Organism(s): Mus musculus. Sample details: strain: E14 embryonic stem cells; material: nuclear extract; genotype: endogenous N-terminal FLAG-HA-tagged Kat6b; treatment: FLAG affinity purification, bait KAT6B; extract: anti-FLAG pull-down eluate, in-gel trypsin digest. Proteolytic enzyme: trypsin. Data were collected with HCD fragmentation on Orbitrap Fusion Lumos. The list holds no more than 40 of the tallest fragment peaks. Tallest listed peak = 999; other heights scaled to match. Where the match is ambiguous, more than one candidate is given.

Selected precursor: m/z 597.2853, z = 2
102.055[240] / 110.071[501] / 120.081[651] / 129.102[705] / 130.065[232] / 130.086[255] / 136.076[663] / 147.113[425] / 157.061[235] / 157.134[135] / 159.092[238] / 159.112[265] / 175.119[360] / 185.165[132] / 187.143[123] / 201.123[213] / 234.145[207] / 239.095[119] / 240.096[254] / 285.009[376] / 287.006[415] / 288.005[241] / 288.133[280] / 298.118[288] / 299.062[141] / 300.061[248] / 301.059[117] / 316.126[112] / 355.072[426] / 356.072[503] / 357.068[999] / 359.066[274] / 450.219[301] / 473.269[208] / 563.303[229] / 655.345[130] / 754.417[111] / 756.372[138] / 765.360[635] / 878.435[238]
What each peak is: 147.11 (y1+), 234.15 (y2+), 450.22 (y4+), 563.30 (y5+), 765.36 (y7+), 878.44 (y8+), 316.13 (b2+), 129.10 (y1-H2O+), 130.09 (y1-NH3+), 298.12 (b2-H2O+), 102.06 (a1+), 288.13 (a2+), 159.09 (Imm-W)
Candidate: EWISDISESK
Confidence in the match: 99%
Modified residues: none; Molecular formula: C52H80N12O20; Precursor error: -4.3 ppm; Intensity explained: 34%; Bonds covered: 6 of 9; Protein: Poly(A) polymerase gamma (Papolg, Q6PCL9); Protein's organism: Mus musculus; Stretches of unproven order: E1-W2, S4-D5, S7-E8